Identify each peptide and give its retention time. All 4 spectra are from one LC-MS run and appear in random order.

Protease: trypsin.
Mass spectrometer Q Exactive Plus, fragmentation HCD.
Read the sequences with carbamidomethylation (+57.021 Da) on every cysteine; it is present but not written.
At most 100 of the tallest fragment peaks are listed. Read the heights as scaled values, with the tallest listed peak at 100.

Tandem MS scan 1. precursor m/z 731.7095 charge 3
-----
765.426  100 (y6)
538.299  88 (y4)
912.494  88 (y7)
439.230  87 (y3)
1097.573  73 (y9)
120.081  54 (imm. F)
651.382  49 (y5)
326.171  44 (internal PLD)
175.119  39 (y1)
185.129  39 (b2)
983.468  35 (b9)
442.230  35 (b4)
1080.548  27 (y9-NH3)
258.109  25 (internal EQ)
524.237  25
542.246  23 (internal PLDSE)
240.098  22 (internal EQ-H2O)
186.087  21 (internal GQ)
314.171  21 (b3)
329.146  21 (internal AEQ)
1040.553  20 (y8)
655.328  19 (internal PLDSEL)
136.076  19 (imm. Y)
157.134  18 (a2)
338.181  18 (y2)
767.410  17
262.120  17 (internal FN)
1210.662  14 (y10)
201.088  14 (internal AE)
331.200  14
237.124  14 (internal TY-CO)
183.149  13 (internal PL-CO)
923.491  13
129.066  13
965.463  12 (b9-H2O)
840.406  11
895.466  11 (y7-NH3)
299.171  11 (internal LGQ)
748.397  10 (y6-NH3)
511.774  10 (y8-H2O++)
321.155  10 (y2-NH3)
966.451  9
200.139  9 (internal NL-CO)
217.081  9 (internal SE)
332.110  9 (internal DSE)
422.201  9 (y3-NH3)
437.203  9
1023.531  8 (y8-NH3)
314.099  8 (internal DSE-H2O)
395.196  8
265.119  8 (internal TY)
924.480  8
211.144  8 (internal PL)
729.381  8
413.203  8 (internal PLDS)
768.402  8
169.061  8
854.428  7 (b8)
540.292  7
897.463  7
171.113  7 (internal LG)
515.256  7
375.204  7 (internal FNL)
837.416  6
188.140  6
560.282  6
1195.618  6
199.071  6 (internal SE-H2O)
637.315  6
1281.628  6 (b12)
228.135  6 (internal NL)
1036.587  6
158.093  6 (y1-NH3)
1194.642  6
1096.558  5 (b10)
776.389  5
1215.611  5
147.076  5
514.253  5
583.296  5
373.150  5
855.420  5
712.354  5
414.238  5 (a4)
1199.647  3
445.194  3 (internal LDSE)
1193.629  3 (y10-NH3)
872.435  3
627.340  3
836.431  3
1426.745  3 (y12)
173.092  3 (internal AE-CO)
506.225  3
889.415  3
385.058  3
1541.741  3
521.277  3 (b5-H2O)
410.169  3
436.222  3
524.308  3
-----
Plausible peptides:
  IAEQPLDSELGQFNLVTYR	0.99
Recorded at 63.2 min

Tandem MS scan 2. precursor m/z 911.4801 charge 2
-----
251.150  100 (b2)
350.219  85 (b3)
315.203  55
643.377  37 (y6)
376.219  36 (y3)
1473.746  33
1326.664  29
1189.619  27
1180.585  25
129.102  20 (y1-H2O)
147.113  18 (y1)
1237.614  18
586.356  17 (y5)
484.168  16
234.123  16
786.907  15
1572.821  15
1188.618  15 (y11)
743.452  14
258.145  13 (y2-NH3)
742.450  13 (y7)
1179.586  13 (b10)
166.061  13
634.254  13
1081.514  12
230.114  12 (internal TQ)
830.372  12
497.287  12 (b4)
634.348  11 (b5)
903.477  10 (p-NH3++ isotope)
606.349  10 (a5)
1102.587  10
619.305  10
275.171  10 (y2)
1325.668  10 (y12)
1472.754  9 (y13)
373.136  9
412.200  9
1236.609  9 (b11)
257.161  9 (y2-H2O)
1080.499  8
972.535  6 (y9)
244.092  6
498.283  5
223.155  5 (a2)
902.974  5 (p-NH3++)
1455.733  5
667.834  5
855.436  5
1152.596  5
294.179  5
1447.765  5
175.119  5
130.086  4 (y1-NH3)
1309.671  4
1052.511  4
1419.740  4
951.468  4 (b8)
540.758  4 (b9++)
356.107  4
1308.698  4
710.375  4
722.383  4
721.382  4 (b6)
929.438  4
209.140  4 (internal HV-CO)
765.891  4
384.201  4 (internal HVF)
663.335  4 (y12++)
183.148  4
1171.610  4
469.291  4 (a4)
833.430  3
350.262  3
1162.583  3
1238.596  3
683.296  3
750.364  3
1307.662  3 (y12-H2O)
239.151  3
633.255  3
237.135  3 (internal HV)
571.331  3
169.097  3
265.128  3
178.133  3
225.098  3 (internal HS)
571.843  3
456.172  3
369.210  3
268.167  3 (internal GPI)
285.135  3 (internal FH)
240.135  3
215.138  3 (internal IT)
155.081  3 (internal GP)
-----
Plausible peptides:
  LHVFHSETEVGPITQK	0.99
Recorded at 32.1 min

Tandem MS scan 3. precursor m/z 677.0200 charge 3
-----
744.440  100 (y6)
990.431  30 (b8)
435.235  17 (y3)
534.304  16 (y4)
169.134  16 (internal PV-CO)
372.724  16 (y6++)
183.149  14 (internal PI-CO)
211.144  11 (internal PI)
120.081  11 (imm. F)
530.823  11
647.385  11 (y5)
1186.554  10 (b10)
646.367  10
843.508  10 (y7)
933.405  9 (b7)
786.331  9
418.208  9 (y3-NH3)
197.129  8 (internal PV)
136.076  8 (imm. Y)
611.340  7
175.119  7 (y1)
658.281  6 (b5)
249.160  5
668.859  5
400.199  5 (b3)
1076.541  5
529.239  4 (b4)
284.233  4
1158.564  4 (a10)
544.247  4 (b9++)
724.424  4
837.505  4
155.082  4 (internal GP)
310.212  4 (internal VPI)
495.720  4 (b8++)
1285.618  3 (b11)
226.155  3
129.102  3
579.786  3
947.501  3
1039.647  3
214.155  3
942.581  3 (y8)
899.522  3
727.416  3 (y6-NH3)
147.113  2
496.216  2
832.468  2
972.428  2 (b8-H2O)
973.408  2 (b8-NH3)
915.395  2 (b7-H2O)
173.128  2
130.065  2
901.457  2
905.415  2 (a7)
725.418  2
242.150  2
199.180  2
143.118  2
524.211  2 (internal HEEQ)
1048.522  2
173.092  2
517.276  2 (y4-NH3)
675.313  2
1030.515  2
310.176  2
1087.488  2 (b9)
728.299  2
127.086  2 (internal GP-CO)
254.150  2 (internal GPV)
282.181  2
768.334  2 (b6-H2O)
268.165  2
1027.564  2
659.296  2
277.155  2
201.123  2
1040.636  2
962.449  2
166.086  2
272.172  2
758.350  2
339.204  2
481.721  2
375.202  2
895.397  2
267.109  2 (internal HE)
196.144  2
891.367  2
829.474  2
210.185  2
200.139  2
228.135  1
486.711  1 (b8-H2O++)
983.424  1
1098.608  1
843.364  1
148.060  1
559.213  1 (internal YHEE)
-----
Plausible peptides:
  VYHEEQFGPVVPIVPYR	0.99
Recorded at 51.6 min

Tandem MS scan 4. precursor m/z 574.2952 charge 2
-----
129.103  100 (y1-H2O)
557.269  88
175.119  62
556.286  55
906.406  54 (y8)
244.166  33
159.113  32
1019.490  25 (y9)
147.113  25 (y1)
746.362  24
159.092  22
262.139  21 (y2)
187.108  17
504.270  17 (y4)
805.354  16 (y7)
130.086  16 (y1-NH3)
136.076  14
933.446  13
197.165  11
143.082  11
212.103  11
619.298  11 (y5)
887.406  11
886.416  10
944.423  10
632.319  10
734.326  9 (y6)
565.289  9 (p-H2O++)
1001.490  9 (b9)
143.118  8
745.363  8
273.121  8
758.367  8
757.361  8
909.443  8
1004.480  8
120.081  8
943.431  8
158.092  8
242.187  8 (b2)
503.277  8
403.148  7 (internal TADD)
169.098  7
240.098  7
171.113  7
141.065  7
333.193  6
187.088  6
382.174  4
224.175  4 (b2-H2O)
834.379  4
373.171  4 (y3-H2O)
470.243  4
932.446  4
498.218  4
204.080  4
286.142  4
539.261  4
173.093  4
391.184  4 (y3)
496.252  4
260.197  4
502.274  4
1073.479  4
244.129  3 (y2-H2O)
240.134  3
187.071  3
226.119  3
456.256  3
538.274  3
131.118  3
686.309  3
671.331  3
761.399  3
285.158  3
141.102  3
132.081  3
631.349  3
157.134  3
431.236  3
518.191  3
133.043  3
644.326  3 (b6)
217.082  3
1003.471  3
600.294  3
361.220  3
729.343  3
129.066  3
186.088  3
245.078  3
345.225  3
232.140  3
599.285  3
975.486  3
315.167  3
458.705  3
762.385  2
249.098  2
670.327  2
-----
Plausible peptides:
  KLTADDLEDK	0.99
Recorded at 24.9 min